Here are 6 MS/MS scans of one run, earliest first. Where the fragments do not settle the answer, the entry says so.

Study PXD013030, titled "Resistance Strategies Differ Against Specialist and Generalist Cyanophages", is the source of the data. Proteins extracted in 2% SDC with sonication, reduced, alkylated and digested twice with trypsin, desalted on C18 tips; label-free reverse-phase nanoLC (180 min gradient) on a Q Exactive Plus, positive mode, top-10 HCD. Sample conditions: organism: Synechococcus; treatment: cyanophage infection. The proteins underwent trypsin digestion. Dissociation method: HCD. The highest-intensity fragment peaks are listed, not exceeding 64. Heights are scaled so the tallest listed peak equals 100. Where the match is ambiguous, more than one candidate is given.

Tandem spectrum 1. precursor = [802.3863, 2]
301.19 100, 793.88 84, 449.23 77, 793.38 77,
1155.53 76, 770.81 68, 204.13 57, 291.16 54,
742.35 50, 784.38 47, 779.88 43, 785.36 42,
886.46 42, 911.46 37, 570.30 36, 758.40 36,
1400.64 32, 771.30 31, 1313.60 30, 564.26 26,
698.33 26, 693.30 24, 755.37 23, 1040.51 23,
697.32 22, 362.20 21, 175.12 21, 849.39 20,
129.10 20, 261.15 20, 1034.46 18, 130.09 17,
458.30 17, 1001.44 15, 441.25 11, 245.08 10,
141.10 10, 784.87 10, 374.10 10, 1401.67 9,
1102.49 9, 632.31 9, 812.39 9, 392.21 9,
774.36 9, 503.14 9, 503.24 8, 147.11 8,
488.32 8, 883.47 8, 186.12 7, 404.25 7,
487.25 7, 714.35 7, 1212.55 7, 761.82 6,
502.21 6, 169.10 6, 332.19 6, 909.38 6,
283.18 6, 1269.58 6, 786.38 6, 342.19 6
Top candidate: none found
Precursor neutral mass: 1602.758 Da

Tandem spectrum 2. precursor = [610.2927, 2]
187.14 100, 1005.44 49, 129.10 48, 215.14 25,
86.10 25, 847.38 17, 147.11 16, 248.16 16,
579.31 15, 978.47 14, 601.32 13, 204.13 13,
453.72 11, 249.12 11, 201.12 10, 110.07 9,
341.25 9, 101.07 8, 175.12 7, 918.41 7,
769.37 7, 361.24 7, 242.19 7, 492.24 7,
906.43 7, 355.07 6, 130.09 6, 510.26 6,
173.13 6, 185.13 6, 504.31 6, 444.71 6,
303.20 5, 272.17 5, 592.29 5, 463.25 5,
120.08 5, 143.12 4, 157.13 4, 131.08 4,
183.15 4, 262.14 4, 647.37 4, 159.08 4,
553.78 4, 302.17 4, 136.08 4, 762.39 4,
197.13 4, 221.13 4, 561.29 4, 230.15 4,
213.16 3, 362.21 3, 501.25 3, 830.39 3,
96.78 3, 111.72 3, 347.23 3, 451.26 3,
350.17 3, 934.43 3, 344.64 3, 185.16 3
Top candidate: TISAGNDEEVGK
Confidence in the match: firm, 99%
PTMs: none; Chemical formula: C49H82N14O22; Calculated mass: 1218.5728 Da; Share of listed intensity explained: 56%; Bonds covered: 7 of 11; Precursor neutral mass: 1218.571 Da; Stretches of unproven order: T1-I2, G5-D7
Assignments: 86.10 immonium L/I | 129.10 y1-H2O | 130.09 y1-NH3 | 131.08 internal SA-CO | 147.11 y1 | 159.08 internal SA | 173.13 internal IS-CO | 187.14 a2 | 197.13 b2-H2O | 201.12 internal IS | 204.13 y2 | 215.14 b2 | 302.17 b3 | 303.20 y3 | 561.29 y5 | 847.38 y8 | 918.41 y9 | 1005.44 y10

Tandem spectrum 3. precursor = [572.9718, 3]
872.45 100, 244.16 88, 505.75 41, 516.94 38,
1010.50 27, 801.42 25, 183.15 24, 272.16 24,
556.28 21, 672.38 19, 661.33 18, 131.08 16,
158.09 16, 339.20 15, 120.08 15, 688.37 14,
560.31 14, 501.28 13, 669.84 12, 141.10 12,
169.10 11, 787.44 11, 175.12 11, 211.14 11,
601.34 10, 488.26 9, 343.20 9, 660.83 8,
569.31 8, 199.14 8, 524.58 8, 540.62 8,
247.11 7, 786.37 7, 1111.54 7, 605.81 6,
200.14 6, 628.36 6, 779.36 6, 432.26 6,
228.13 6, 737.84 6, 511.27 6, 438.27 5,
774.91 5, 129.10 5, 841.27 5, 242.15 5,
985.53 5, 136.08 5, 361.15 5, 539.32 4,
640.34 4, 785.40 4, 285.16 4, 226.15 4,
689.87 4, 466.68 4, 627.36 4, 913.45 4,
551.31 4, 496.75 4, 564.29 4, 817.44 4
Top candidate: PAPIQVTPGASEHTVGR
Confidence in the match: firm, 99%
PTMs: none; Chemical formula: C74H121N23O24; Calculated mass: 1715.8955 Da; Share of listed intensity explained: 40%; Bonds covered: 10 of 16; Precursor neutral mass: 1715.894 Da; Stretches of unproven order: P3-I4, G9-E12, T14-G16
Assignments: 141.10 a2 | 158.09 y1-NH3 | 169.10 b2 | 175.12 y1 | 285.16 y5(2+) | 339.20 internal PIQ | 432.26 y4 | 438.27 internal PIQV | 496.75 y10-H2O(2+) | 505.75 y10(2+) | 516.94 y15(3+) | 539.32 internal PIQVT | 540.62 y16(3+) | 556.28 y11(2+) | 569.31 y5 | 605.81 y12(2+) | 660.83 y13-H2O(2+) | 661.33 y13-NH3(2+) | 669.84 y13(2+) | 774.91 y15(2+) | 787.44 b8-NH3 | 801.42 y16-H2O(2+) | 913.45 y9 | 1010.50 y10 | 1111.54 y11

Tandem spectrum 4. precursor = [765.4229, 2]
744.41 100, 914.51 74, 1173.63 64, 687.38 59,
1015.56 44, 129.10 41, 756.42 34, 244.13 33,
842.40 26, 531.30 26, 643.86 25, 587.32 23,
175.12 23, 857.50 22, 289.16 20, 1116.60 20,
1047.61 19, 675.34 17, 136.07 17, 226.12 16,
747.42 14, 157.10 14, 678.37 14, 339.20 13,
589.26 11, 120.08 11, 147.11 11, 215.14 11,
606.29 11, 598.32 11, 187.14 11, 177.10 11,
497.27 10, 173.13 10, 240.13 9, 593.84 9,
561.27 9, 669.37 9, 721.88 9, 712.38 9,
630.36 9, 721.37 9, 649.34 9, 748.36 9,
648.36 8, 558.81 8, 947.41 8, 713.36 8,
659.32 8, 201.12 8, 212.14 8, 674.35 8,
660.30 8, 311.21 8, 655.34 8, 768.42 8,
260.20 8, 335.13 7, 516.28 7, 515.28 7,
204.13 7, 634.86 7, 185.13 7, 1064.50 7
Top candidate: GVSLGTTGIGGVGK[Carbamidomethyl]GGR
Confidence in the match: fair, 70%
Precursor neutral mass: 1528.831 Da
Assignments: 129.10 a2 | 157.10 b2 | 173.13 internal SL-CO | 175.12 y1 | 201.12 internal SL | 226.12 b3-H2O | 244.13 b3 | 289.16 y3 | 339.20 b4-H2O | 497.27 b6-H2O | 515.28 b6 | 531.30 y5 | 558.81 y12(2+) | 587.32 y13(2+) | 598.32 b7-H2O | 630.36 y6 | 634.86 y14-H2O(2+) | 643.86 y14(2+) | 655.34 b8-H2O | 669.37 b16-H2O(2+) | 678.37 b16(2+) | 687.38 y7 | 744.41 y8 | 756.42 precursor-H2O(2+) | 768.42 b9-H2O | 857.50 y9 | 914.51 y10 | 1015.56 y11 | 1116.60 y12 | 1173.63 y13

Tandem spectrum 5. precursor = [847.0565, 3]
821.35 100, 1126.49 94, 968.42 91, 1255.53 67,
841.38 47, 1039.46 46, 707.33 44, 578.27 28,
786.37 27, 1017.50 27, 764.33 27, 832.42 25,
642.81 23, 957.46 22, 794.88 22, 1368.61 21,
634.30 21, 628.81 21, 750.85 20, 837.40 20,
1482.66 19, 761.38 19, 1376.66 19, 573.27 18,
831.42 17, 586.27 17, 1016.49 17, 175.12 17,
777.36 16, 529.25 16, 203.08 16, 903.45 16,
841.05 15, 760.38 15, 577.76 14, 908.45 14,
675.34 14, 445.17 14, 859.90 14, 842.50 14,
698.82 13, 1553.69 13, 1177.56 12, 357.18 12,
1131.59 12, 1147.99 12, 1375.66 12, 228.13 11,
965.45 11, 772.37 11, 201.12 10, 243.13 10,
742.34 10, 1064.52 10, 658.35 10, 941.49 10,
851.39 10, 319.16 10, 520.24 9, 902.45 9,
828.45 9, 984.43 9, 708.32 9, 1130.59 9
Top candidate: M[Oxidation]D[Dehydrated]LSKPSTQANLESAFGGESMANR
Confidence in the match: speculative, 35%
Could also be: M[Oxidation]DLS[Dehydrated]KPSTQANLESAFGGESMANR [speculative, 20%]; M[Oxidation]DLSKPST[Dehydrated]QANLESAFGGESMANR [speculative, 15%]; M[Oxidation]DLSKPS[Dehydrated]TQANLESAFGGESMANR [speculative, 10%]
Precursor neutral mass: 2538.148 Da
Assignments (first sequence): 175.12 y1 | 201.12 internal LS | 203.08 internal MA | 228.13 internal NL | 243.13 internal LE | 357.18 internal NLE | 445.17 b4 | 529.25 b10(2+) | 573.27 b5 | 577.76 b11-NH3(2+) | 578.27 y5 | 586.27 b11(2+) | 634.30 b12-NH3(2+) | 642.81 b12(2+) | 698.82 b13-NH3(2+) | 707.33 b13(2+) | 742.34 b14-NH3(2+) | 750.85 b14(2+) | 764.33 y7 | 777.36 y15(2+) | 786.37 b15(2+) | 821.35 y8 | 841.05 precursor-H2O(3+) | 841.38 y16(2+) | 851.39 b16-NH3(2+) | 859.90 b16(2+) | 968.42 y9 | 1039.46 y10 | 1126.49 y11 | 1255.53 y12 | 1368.61 y13 | 1482.66 y14 | 1553.69 y15

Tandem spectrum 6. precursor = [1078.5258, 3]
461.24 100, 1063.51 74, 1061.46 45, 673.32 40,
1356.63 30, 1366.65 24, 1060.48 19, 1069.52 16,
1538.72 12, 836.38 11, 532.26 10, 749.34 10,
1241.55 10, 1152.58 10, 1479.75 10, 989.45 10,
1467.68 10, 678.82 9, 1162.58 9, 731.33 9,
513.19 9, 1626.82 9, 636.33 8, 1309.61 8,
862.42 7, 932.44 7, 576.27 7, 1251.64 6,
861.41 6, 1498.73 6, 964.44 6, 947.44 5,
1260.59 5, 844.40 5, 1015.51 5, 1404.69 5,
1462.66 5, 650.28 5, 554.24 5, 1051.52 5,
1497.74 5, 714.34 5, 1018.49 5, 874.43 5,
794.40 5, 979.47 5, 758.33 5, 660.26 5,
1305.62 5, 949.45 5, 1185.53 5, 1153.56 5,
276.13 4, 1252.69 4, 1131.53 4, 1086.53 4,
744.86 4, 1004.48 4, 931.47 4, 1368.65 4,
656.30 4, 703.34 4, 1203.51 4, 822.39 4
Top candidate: GFAASDTVLSSSSLVSSVATGM[Oxidation]VPSGWSATTTR
Confidence in the match: good, 90%
PTMs: oxidation on M22; Chemical formula: C137H221N37O51S; Calculated mass: 3232.5558 Da; Share of listed intensity explained: 32%; Bonds covered: 12 of 32; Precursor neutral mass: 3232.556 Da; Stretches of unproven order: G1-A3, A4-T7, S11-V18, P24-W27, S28-R33
Assignments: 276.13 b3 | 532.26 y10(2+) | 636.33 y6 | 650.28 b7 | 731.33 b8-H2O | 749.34 b8 | 861.41 y8-H2O | 862.42 b9 | 931.47 b10-H2O | 947.44 y19-NH3(2+) | 949.45 b10 | 1018.49 b11-H2O | 1063.51 y10 | 1162.58 y11 | 1305.62 b14-H2O | 1309.61 y12 | 1366.65 y13 | 1404.69 b15-H2O | 1467.68 y14 | 1538.72 y15